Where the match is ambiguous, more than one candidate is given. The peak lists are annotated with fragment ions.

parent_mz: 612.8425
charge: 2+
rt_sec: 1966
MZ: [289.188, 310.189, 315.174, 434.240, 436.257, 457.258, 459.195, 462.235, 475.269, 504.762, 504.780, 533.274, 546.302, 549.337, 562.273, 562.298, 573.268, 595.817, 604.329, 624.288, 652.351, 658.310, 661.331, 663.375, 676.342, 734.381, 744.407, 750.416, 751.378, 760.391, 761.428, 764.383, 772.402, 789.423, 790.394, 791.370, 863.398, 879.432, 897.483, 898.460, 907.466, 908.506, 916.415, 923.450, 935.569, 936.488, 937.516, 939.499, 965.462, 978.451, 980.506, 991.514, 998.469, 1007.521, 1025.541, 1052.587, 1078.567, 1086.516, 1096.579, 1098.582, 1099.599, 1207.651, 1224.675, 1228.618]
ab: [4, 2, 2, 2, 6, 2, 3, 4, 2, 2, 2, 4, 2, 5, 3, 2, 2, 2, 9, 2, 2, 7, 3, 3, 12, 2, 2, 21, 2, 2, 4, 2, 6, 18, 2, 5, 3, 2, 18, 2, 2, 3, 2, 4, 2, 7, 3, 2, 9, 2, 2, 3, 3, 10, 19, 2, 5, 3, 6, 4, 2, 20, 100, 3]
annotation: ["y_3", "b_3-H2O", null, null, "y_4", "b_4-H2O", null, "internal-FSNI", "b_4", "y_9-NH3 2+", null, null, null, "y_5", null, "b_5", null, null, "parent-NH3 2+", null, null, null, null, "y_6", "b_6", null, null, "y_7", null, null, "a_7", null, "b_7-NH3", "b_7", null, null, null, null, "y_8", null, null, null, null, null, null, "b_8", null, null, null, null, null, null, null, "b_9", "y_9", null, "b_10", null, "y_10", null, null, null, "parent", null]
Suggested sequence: KAQFSNIFAAK (near certain)
Mass error: +3.4 ppm
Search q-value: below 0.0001
Order not shown by the fragments: none

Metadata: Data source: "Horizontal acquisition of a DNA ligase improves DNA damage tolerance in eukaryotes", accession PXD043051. Species sampled: Adineta vaga. Sample conditions: material: whole animal soluble protein extract. The digestion used trypsin. These spectra were measured on timsTOF Pro.